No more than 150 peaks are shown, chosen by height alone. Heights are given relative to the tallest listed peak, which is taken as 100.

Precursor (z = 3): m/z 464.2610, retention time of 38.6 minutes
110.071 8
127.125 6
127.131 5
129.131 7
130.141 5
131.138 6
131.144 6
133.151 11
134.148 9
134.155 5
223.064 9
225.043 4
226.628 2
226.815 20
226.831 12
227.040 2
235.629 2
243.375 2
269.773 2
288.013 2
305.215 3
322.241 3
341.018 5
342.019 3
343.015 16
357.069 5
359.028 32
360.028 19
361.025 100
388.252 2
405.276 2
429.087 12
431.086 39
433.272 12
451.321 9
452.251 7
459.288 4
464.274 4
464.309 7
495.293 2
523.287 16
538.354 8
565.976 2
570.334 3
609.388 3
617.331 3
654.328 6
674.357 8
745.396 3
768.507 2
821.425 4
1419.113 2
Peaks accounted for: 127.125 [tag reporter], 127.131 [tag reporter], 129.131 [tag reporter], 130.141 [tag reporter], 131.138 [tag reporter], 131.144 [tag reporter], 133.151 [tag reporter], 134.148 [tag reporter], 134.155 [tag reporter], 305.215 [whole tag], 451.321 [y1], 452.251 [b1], 459.288 [b2-64], 495.293 [a2], 523.287 [b2], 538.354 [y2], 609.388 [y3], 654.328 [b3]
Peptide: [TMTpro]-M[Oxidation]AMQASK[TMTpro]
Estimated confidence: 0.90
Calculated mass: 1389.7605 Da
Error: +0.5 ppm
Intensity explained: 25%
Bond coverage: 6 of 6
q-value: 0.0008
Observed mass: 1389.761 Da
Order taken from the database: none

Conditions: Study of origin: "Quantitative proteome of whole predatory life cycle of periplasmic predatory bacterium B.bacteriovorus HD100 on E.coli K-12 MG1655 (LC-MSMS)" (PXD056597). The sample is from Bdellovibrio bacteriovorus HD100. The sample: strain: HD100 and K-12 MG1655; material: cell pellet; genotype: wild type; medium: Ca/HEPES buffer. The protease here was trypsin. The data come from Orbitrap Fusion Lumos.